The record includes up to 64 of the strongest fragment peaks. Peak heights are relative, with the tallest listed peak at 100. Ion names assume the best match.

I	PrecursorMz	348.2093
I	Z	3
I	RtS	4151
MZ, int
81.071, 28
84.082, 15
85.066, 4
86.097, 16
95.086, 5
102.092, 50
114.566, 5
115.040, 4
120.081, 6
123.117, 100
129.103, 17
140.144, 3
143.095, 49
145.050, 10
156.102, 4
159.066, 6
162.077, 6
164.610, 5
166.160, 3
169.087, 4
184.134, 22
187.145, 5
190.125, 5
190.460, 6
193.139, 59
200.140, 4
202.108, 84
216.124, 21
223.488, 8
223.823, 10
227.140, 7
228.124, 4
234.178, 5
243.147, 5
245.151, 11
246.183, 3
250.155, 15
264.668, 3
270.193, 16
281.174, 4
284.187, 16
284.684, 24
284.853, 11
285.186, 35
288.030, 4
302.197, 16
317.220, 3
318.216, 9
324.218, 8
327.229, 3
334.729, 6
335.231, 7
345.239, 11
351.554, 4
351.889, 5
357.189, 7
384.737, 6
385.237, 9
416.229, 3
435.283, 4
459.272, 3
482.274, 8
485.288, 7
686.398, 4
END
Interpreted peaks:
246.183 y2+
317.220 y3+
281.174 y5++
270.193 b2+
482.274 b4+
84.082 Imm-K-NH3
86.097 Imm-L/I
120.081 Imm-F
What it could be:
1. RLPDPFAKV - probable
Calculated mass: 1041.5971 Da
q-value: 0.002
From protein: E3 ubiquitin-protein ligase SMURF2 (SMURF2, Q9HAU4)
Observed mass: 1041.606 Da
Order taken from the database: R1-L2, P3-D4, P5-F6, K8-V9

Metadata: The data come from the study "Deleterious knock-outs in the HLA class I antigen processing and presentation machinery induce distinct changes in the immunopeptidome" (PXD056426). The sample under study is from Homo sapiens. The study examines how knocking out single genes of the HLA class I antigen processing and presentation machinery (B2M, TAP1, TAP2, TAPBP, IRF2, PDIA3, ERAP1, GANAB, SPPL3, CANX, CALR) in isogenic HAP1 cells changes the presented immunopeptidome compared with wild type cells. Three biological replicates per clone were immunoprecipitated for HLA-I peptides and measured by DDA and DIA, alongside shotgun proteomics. Experimental condition: strain: HAP1; material: cultured cells; extract: HLA class I immunopeptides (W6/32 immunoprecipitation). Digestion enzyme: none used. Instrument: Q Exactive HF; fragmentation: HCD.